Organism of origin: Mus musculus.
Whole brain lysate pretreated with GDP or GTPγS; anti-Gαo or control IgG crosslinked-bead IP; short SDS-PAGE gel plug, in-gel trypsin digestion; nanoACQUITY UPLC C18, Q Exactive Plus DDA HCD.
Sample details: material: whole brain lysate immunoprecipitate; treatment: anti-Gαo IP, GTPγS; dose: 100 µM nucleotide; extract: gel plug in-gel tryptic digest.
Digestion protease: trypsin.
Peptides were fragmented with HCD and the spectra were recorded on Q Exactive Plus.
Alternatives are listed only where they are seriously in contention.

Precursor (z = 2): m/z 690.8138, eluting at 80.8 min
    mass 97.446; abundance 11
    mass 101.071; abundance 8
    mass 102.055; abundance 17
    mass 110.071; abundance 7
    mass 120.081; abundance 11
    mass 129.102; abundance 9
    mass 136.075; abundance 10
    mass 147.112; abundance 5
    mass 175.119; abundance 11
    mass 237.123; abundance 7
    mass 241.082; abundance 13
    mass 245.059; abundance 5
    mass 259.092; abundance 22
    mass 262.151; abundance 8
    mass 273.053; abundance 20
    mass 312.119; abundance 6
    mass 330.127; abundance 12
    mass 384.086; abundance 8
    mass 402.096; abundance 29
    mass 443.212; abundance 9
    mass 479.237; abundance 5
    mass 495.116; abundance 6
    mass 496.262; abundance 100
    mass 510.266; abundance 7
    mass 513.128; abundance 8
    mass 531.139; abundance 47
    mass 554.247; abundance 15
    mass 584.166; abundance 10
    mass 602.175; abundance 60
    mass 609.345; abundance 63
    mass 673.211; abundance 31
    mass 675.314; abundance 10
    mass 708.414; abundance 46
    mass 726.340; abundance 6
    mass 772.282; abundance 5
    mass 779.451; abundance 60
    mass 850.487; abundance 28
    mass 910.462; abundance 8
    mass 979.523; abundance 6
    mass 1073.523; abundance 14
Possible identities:
- C[+39.9949]EEEAAVLPHSR | 0.75
Measured neutral mass: 1379.613 Da
Peak labels: 102.055 immonium E; 110.071 immonium H; 175.119 y1; 241.082 int EE-H2O; 245.059 a2; 259.092 int EE; 262.151 y2; 273.053 b2; 312.119 int EEA-H2O; 330.127 int EEA; 384.086 b3-H2O; 402.096 b3; 479.237 y4-NH3; 496.262 y4; 513.128 b4-H2O; 531.139 b4; 584.166 b5-H2O; 602.175 b5; 609.345 y5; 673.211 b6; 708.414 y6; 772.282 b7; 779.451 y7; 850.487 y8; 979.523 y9